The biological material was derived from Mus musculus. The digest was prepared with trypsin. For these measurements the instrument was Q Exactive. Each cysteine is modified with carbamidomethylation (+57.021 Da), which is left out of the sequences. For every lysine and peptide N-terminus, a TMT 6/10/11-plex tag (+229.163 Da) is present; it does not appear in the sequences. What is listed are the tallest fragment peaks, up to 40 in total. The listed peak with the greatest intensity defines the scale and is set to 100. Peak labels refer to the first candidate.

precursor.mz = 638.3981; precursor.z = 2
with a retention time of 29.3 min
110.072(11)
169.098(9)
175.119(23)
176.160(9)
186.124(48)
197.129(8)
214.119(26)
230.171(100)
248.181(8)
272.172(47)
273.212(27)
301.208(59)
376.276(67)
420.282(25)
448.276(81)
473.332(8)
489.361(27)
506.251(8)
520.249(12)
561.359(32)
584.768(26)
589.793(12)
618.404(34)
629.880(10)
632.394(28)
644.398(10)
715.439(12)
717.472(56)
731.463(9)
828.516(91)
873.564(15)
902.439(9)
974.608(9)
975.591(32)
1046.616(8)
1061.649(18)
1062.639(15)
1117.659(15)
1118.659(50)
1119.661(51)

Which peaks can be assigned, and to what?
PV internal = 197.129, intact tag = 230.171, a1 = 273.212, b1 = 301.208, y1 = 376.276, a2 = 420.282, b2 = 448.276, y3 = 561.359, p-NH3^2 = 629.880, y4 = 632.394, b4 = 644.398, b5 = 715.439, y5 = 731.463, y6 = 828.516, y7 = 975.591

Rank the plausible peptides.
  AFPVAGQK, very strong

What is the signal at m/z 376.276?
Peak at m/z 376.276, assigned y1: the last residue (K), charge 1+.

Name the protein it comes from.
UV excision repair protein RAD23 homolog A (Rad23a, P54726), residues 40 to 47 (shared; other genes: 1).

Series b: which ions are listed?
b1, b2, b4 and b5.

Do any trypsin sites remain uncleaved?
Missed sites: 0.